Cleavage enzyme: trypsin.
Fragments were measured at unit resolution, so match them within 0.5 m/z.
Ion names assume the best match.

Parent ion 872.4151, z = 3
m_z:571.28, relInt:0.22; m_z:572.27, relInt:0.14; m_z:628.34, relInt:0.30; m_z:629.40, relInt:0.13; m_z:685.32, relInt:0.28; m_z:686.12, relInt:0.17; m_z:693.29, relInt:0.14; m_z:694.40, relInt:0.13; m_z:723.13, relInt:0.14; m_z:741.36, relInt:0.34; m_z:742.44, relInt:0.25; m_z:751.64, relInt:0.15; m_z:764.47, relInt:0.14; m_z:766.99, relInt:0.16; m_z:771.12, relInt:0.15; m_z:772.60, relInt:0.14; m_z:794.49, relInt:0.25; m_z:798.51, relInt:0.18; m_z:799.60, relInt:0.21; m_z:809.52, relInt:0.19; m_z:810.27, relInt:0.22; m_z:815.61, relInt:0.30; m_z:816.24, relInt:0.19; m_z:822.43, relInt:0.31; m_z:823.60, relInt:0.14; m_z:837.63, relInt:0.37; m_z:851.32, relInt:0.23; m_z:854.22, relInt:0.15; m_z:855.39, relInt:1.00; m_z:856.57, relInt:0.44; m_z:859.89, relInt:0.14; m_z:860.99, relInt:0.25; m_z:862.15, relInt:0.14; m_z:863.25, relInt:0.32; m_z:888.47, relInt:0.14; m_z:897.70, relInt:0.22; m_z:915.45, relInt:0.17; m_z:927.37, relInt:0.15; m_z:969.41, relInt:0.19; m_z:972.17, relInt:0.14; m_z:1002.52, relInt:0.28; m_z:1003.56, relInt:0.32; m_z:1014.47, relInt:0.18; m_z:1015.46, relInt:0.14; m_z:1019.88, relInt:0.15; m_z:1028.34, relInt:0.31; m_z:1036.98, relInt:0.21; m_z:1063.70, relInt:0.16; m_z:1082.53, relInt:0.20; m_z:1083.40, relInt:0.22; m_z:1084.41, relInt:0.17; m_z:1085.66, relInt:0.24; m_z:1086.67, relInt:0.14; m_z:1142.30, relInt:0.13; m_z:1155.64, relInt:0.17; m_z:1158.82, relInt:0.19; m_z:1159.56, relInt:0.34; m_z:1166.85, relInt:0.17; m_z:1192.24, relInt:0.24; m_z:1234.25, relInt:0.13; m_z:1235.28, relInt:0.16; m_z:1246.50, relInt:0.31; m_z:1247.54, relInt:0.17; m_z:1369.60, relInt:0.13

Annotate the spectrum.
{"685.32": "b12^2", "693.29": "y7", "766.99": "b13^2", "794.49": "y14^2", "822.43": "y8", "823.60": "y8 13C", "897.70": "b15^2", "915.45": "b8", "969.41": "y9", "1003.56": "b17-18^2", "1028.34": "b9", "1036.98": "y18^2", "1083.40": "y10", "1142.30": "b20^2 or b10", "1166.85": "y20^2", "1235.28": "b22^2", "1246.50": "y11", "1247.54": "y11 13C", "1369.60": "b12"}

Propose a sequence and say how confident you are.
GIIMQEQDINNIYNFETSGDVSK, 99%